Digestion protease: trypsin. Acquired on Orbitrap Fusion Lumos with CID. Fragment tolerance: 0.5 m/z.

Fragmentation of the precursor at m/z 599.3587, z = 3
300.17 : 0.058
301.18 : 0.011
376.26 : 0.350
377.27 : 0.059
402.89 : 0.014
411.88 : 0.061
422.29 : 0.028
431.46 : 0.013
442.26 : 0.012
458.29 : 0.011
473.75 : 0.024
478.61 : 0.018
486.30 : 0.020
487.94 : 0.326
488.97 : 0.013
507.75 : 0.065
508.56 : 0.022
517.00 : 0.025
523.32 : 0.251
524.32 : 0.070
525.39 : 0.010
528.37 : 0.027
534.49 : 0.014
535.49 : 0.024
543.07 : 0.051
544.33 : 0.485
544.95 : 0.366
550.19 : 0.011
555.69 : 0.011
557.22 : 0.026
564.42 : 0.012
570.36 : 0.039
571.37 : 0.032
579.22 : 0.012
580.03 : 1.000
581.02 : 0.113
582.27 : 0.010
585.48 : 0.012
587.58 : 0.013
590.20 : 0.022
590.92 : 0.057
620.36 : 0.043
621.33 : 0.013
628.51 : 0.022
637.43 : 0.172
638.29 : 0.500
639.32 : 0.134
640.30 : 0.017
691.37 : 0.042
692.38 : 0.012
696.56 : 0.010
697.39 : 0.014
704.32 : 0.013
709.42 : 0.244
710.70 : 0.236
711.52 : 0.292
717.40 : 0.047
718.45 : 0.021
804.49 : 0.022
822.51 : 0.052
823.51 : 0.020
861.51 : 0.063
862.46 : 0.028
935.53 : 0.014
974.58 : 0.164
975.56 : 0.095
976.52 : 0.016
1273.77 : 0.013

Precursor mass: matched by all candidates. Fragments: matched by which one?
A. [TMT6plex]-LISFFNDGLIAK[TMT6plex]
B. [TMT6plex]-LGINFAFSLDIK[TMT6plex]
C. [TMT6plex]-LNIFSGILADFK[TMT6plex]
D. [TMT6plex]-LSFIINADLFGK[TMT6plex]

[TMT6plex]-LNIFSGILADFK[TMT6plex], choice C. Matching the b and y ions to the spectrum gives 2 for A, 6 for B, 13 for C and 2 for D.

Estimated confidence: 99%
Fragment ions:
- 580.03: b9(2+)
- 638.29: y3
- 544.33: b8(2+)
- 376.26: y1
- 487.94: b7(2+)
- 523.32: y2
- 709.42: y4
- 710.70: b11(2+)
- 637.43: b10(2+)
- 974.58: b7
- 639.32: y3 13C
- 975.56: b7 13C
- 524.32: y2 13C
- 861.51: b6
- 411.88: y5(2+)
- 377.27: y1 13C
- 822.51: y5
- 717.40: b4
- 620.36: y3-H2O
- 691.37: y4-H2O
- 570.36: b3
- 422.29: b6-H2O(2+)
- 862.46: b6 13C
- 535.49: b8-H2O(2+)
- 628.51: b10-H2O(2+)
- 823.51: y5 13C
- 935.53: y6
- 621.33: y3-H2O 13C
- 1273.77: b10
- 692.38: y4-H2O 13C